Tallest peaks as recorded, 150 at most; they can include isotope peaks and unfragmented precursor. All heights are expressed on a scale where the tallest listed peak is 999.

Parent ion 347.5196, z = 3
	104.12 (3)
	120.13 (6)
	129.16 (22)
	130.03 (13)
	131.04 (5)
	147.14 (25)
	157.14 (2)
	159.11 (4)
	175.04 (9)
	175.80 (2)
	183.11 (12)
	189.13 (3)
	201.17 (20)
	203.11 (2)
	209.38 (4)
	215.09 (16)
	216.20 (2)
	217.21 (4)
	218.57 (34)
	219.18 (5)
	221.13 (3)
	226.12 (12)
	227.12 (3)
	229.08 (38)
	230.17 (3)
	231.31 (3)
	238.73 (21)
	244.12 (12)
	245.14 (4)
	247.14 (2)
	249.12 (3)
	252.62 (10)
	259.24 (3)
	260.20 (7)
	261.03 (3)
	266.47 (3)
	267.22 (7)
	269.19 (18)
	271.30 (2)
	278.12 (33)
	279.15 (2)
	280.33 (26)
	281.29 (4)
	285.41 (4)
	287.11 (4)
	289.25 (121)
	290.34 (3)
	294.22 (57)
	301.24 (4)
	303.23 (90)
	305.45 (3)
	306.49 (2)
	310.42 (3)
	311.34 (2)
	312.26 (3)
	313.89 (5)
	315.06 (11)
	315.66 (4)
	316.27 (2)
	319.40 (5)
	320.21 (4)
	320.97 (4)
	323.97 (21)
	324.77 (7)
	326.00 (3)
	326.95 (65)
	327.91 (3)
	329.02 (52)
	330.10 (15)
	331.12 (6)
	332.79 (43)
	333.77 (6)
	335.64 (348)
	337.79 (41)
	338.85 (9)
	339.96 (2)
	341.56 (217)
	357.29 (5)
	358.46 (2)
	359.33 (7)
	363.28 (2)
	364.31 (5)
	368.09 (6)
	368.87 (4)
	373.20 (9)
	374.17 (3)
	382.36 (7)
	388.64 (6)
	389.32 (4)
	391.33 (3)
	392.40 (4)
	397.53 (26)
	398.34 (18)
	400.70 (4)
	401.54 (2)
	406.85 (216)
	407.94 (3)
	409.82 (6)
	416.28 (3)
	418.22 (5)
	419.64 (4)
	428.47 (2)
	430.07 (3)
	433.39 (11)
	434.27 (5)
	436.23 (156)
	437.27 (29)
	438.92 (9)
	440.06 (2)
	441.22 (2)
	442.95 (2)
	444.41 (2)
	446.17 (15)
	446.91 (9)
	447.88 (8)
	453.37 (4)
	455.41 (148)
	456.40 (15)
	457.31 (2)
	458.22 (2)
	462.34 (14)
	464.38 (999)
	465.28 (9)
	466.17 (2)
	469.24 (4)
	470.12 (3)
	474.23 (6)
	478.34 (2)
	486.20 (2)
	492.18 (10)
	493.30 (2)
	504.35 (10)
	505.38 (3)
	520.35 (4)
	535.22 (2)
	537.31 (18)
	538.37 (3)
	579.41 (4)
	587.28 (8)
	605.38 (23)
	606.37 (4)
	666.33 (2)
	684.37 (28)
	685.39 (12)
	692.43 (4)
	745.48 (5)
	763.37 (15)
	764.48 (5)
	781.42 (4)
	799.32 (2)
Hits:
1) LDKFTSAMK [confident, 99%]
Mods: none; Calculated mass: 1039.5372 Da; Mass error: -0.2 ppm; Intensity explained: 61%; Backbone bonds with an ion: 6 of 8; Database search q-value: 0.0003; Protein's organism: Clostridioides difficile; Measured neutral mass: 1039.537 Da
Fragment ions:
ion	m/z
y(1)	147.14
y(2)	278.12
y(4)	436.23
y(4)(2+)	218.57
y(6)	684.37
y(7)(2+)	406.85
y(8)(2+)	464.38
b(2)	229.08
b(5)	605.38
b(5)(2+)	303.23
y(1)-H2O	129.16
y(8)-H2O(2+)	455.41
b(5)-H2O(2+)	294.22
b(6)-H2O(2+)	337.79
a(2)	201.17
precursor-H2O(3+)	341.56
y(4)+i	437.27
b(5)+i	606.37
y(6)+i	685.39

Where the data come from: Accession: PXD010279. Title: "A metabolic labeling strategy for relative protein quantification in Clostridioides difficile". Origin (species): Clostridioides difficile 630. Cytosolic protein from sonicated cells, 14N sample mixed 1:1 with 15N heavy standard, SDS-PAGE with 10 gel slices, in-gel trypsin digestion, iRT peptides; nanoLC C18 80 min gradient, LTQ Orbitrap Velos Pro, top-20 DDA. Sample conditions: strain: 630Δerm; material: cells; extract: cytosolic protein fraction; medium: brain heart infusion (BHI) complex medium; time: late exponential phase; internal standard: 15N-labelled cells grown on 15N-CDCM. Enzyme: trypsin. Instrument and fragmentation method: LTQ Orbitrap Velos, CID. The fragment scans are low resolution (about ±0.5 m/z).